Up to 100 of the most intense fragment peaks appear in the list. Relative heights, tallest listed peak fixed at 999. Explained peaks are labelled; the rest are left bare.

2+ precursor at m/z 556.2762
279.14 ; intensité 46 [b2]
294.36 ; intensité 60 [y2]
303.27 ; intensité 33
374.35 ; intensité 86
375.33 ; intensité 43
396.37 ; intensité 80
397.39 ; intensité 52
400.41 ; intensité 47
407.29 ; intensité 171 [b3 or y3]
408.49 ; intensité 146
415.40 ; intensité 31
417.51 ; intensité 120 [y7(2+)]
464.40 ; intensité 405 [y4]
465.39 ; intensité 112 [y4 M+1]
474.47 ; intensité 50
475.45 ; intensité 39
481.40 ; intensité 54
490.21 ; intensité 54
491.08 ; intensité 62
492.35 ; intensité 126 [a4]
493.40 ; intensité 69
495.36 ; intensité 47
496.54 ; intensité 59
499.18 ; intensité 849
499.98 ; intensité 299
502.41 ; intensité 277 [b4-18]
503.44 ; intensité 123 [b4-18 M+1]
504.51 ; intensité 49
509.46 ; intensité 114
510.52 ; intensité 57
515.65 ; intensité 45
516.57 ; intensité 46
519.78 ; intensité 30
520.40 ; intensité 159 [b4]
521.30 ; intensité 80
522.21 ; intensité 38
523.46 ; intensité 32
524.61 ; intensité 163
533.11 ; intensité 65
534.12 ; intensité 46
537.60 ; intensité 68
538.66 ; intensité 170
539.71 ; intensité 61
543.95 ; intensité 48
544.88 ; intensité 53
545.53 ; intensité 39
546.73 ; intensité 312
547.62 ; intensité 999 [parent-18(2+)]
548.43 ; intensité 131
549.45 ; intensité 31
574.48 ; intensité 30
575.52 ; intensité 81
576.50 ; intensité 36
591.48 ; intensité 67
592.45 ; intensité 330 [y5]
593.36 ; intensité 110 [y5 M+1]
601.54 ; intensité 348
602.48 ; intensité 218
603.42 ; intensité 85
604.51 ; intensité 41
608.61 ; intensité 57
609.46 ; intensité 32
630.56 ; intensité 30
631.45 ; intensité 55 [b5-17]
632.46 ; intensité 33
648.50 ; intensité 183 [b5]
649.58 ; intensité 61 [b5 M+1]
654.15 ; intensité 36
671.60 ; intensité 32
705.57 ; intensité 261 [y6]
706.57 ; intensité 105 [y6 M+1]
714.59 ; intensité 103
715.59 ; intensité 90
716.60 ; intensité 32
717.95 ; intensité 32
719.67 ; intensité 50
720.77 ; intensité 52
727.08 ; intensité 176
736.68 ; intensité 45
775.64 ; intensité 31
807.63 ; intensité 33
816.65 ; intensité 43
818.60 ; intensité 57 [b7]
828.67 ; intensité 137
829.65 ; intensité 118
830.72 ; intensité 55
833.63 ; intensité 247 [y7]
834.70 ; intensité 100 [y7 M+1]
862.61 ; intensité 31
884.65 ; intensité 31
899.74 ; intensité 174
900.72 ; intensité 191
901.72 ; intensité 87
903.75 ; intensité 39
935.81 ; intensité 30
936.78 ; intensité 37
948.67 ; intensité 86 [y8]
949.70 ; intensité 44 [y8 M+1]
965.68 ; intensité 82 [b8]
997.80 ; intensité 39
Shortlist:
#1 YDQLQGLM(ox)K | 0.99
Elemental formula: C48H78N12O16S
Precursor mass error: -0.1 ppm
Explained intensity: 40%
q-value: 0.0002
Order not shown by the fragments: G6-L7

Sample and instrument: Biological source: Selaginella moellendorffii. Proteins were proteolysed with trypsin. Instrument of acquisition: Orbitrap Fusion Lumos. Fragment masses are of low resolution, good to about 0.5 m/z.